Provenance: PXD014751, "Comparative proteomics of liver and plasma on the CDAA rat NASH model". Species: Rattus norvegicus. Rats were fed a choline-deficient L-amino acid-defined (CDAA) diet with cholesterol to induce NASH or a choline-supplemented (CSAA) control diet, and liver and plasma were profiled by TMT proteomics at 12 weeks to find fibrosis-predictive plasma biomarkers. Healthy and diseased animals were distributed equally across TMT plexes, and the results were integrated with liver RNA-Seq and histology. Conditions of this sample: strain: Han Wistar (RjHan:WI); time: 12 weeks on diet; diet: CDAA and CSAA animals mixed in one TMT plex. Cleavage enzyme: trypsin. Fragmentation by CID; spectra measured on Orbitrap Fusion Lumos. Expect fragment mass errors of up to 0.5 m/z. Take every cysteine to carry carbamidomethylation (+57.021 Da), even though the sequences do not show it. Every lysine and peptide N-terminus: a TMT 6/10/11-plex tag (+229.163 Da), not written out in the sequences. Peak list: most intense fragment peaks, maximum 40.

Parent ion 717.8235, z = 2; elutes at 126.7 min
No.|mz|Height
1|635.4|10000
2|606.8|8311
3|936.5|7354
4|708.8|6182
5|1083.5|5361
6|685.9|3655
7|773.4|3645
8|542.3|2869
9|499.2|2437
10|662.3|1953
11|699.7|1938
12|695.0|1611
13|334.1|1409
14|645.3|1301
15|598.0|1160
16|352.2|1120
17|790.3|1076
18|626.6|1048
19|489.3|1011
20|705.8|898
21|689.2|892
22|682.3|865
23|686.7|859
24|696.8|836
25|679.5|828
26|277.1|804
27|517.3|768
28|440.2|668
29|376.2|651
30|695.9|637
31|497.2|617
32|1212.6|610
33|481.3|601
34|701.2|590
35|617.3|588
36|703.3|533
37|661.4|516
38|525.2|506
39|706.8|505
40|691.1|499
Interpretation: TADQQYM[+15.9949]EGF
Posterior probability: 0.99
Chemical formula: C59[13C]4H92N13[15N]O22S | Monoisotopic mass: 1433.6336 Da | Error: -0.8 ppm | Matched intensity: 46% | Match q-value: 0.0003 | Protein match: Hsp90 co-chaperone Cdc37 (Cdc37, Q63692) | Species: Rattus norvegicus | Termini: one end was not made by the enzyme | Order not fixed by the main ion series: T1-D3, G9-F10
Annotated peaks: b6 936.5 | precursor-H2O^2+ 708.8 | b7 1083.5 | b5 773.4 | y4 499.2 | y5 662.3 | y3-H2O 334.1 | b4 645.3 | y3 352.2 | y6 790.3 | a3 489.3 | b3 517.3 | b8 1212.6 | y4-H2O 481.3 | a4 617.3